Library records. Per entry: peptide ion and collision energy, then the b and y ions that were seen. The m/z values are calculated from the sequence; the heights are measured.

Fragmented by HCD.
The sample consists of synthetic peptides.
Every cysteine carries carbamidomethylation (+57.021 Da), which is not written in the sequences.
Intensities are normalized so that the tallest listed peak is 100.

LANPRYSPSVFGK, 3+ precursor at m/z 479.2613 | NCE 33
[147.113, 23][y1] [185.128, 29][b2] [204.134, 60][y2] [299.171, 3][b3] [317.682, 5][y6^2]
[351.203, 60][y3] [442.729, 1][y8^2] [450.271, 7][y4] [520.780, 1][y9^2] [537.303, 8][y5]
[569.306, 56][y10^2] [626.328, 82][y11^2] [634.356, 15][y6] [661.846, 100][y12^2] [715.389, 1][b6]
[721.388, 4][y7] [884.451, 6][y8] [1137.605, 3][y10]

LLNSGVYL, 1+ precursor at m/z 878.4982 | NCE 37
[132.102, 2][y1] [227.175, 100][b2] [295.165, 68][y2] [341.218, 40][b3] [394.234, 2][y3]
[428.250, 7][b4] [485.272, 16][b5] [584.340, 4][b6]

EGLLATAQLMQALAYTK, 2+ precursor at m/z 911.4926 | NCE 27
[147.113, 8][y1] [187.071, 17][b2] [248.160, 24][y2] [300.155, 62][b3] [411.224, 29][y3]
[413.239, 15][b4] [482.261, 31][y4] [484.277, 9][b5] [585.324, 7][b6] [595.345, 14][y5]
[666.382, 15][y6] [761.919, 8][y14^2] [794.441, 22][y7] [897.504, 14][b9] [925.481, 51][y8]
[1038.565, 33][y9] [1166.624, 57][y10] [1237.661, 64][y11] [1338.709, 100][y12] [1409.746, 81][y13]
[1522.830, 9][y14]

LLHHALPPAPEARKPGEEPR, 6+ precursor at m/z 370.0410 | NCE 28
[175.119, 7][y1] [272.172, 27][y2] [286.669, 5][b5^2] [343.211, 45][b6^2] [347.193, 6][y9^3]
[390.207, 1][y10^3] [391.737, 40][b7^2] [401.214, 3][y3] [422.558, 100][y11^3] [440.264, 2][b8^2]
[446.237, 5][y12^3] [478.588, 2][y13^3] [510.939, 3][y14^3] [520.286, 24][y9^2] [572.330, 16][b5]
[584.807, 38][y10^2] [587.278, 3][y5] [633.333, 14][y11^2] [668.852, 3][y12^2] [684.331, 6][y6]
[685.414, 19][b6] [717.378, 2][y13^2]

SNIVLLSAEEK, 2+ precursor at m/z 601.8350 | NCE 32
[147.113, 4][y1] [202.082, 100][b2] [276.155, 6][y2] [315.166, 44][b3] [405.198, 5][y3]
[414.235, 11][b4] [476.235, 10][y4] [527.319, 4][b5] [563.267, 29][y5] [640.403, 1][b6]
[676.351, 37][y6] [789.435, 67][y7] [888.504, 59][y8] [1001.588, 14][y9]

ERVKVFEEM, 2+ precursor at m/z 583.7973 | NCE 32
[150.058, 69][y1] [279.101, 15][y2] [286.151, 17][b2] [380.229, 9][b6^2] [385.219, 16][b3]
[444.751, 28][b7^2] [509.272, 65][b8^2] [513.314, 41][b4] [519.276, 19][y8^2] [612.383, 54][b5]
[759.451, 61][b6] [888.494, 100][b7] [1017.536, 29][b8]

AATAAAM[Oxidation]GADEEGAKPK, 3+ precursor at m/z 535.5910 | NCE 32
[143.081, 35][b2] [147.113, 8][y1] [244.129, 25][b3] [244.166, 35][y2] [315.166, 11][b4]
[372.261, 10][y3] [437.219, 5][y8^2] [500.319, 36][y5] [501.249, 15][y10^2] [574.766, 43][y11^2]
[610.285, 56][y12^2] [629.362, 16][y6] [645.803, 100][y13^2] [681.322, 56][y14^2] [731.846, 60][y15^2]
[767.364, 13][y16^2] [873.431, 25][y8] [944.468, 11][y9] [1001.490, 35][y10] [1148.525, 10][y11]

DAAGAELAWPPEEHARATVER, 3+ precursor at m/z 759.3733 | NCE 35
[175.119, 30][y1] [187.071, 15][b2] [258.108, 10][b3] [304.162, 1][y2] [315.130, 10][b4]
[386.167, 8][b5] [470.260, 7][y8^2] [515.210, 7][b6] [534.781, 7][y9^2] [575.315, 2][y5]
[628.294, 5][b7] [647.829, 12][y11^2] [696.355, 100][y12^2] [699.331, 3][b8] [789.395, 37][y13^2]
[824.913, 32][y14^2] [881.455, 17][y15^2] [945.977, 10][y16^2] [981.495, 4][y17^2] [1010.006, 5][y18^2]
[1045.524, 2][y19^2]

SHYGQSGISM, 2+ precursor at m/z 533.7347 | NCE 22
[150.058, 26][y1] [225.098, 4][b2] [237.090, 100][y2] [350.174, 1][y3] [359.151, 3][b7^2]
[388.162, 2][b3] [415.693, 7][b8^2] [459.209, 23][b9^2] [494.228, 3][y5] [573.242, 6][b5]
[660.274, 5][b6] [679.308, 1][y7] [717.295, 18][b7] [830.379, 98][b8] [842.371, 1][y8]
[917.411, 23][b9]

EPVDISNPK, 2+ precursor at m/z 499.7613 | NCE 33
[147.113, 19][y1] [227.103, 4][b2] [244.166, 69][y2] [358.208, 14][y3] [435.240, 19][y8^2]
[445.241, 77][y4] [558.325, 46][y5] [673.352, 100][y6] [772.420, 43][y7]